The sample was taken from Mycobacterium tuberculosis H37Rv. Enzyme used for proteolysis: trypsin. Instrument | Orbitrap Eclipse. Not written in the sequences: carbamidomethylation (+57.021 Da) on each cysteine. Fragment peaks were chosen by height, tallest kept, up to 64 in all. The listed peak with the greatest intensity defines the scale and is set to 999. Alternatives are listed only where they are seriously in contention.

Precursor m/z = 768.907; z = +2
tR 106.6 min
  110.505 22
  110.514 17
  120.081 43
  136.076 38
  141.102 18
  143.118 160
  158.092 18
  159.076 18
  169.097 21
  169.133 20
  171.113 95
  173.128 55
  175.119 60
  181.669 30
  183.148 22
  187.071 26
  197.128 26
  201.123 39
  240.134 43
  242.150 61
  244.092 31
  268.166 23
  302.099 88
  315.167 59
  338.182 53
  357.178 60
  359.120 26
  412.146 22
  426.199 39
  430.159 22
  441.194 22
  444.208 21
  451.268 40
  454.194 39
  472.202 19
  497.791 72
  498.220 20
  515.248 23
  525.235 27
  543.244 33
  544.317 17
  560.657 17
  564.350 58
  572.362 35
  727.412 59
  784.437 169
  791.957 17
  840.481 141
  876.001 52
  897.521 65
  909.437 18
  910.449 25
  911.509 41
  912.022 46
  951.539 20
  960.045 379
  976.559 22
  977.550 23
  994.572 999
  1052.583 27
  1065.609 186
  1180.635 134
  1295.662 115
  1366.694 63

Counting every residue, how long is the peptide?
14 residues long.

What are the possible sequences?
GLADDAPLGYLLYR [0.99]

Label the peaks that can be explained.
136.076,Y immonium
141.102,internal AP-CO
143.118,a2
158.092,y1-NH3
159.076,internal AD-CO
169.097,internal AP
171.113,b2
175.119,y1
187.071,internal AD
242.150,b3
268.166,internal PLG
302.099,internal ADD
338.182,y2
357.178,b4
444.208,a5
451.268,y3
454.194,b5-H2O
472.202,b5
497.791,y8 2+
515.248,a6
525.235,b6-H2O
543.244,b6
544.317,internal PLGYL
564.350,y4
727.412,y5
784.437,y6
897.521,y7
977.550,y8-NH3
994.572,y8
1065.609,y9
1180.635,y10
1295.662,y11
1366.694,y12

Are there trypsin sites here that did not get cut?
None were missed.

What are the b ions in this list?
b2, b3, b4, b5 and b6.

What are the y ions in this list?
y1, y2, y3, y4, y5, y6, y7, y8, y9, y10, y11 and y12.